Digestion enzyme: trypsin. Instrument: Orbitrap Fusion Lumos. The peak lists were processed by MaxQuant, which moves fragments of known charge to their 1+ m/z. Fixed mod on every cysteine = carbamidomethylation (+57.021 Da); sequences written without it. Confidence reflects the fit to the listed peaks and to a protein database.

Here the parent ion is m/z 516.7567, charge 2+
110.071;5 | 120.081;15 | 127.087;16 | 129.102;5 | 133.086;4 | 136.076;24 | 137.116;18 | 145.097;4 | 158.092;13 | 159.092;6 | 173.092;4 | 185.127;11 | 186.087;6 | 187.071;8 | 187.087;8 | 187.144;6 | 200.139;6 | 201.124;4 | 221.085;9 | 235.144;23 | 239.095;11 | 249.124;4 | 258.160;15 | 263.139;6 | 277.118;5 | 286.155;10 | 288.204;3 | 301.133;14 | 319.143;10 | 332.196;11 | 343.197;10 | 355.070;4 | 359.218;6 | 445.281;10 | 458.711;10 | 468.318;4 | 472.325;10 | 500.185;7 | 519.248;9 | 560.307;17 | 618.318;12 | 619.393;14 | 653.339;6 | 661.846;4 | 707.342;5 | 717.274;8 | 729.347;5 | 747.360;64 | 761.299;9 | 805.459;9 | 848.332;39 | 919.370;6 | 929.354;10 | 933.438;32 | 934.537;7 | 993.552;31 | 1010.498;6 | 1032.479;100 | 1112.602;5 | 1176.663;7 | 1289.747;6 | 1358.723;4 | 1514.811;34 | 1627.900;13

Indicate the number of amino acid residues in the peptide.
Residue count: 8.

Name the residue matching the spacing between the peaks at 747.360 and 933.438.
The gap equals 186.078 and corresponds to tryptophan (W), which has a residue mass of 186.079.

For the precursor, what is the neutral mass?
A neutral mass of 1031.499 Da follows from (m/z − 1.00728) × 2.

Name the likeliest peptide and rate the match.
VWEVCFGK(+8)
Probability correct: 99%

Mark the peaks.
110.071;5 ? | 120.081;15 imm F | 127.087;16 ? | 129.102;5 ? | 133.086;4 ? | 136.076;24 ? | 137.116;18 y1-H2O | 145.097;4 ? | 158.092;13 ? | 159.092;6 imm W | 173.092;4 ? | 185.127;11 ? | 186.087;6 ? | 187.071;8 ? | 187.087;8 ? | 187.144;6 ? | 200.139;6 ? | 201.124;4 ? | 221.085;9 ? | 235.144;23 ? | 239.095;11 ? | 249.124;4 ? | 258.160;15 a2 | 263.139;6 ? | 277.118;5 ? | 286.155;10 b2 | 288.204;3 ? | 301.133;14 ? | 319.143;10 ? | 332.196;11 ? | 343.197;10 ? | 355.070;4 ? | 359.218;6 y3 | 445.281;10 ? | 458.711;10 y7-NH3²⁺ | 468.318;4 ? | 472.325;10 ? | 500.185;7 ? | 519.248;9 y4 | 560.307;17 ? | 618.318;12 y5 | 619.393;14 ? | 653.339;6 ? | 661.846;4 ? | 707.342;5 ? | 717.274;8 ? | 729.347;5 y6-H2O | 747.360;64 y6 | 761.299;9 ? | 805.459;9 ? | 848.332;39 ? | 919.370;6 ? | 929.354;10 ? | 933.438;32 y7 | 934.537;7 ? | 993.552;31 ? | 1010.498;6 ? | 1032.479;100 ? | 1112.602;5 ? | 1176.663;7 ? | 1289.747;6 ? | 1358.723;4 ? | 1514.811;34 ? | 1627.900;13 ?

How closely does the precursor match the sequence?
Calculated m/z 516.7568 implies an error of -0.1 ppm.

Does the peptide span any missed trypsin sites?
Count: 0.

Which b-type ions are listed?
b2.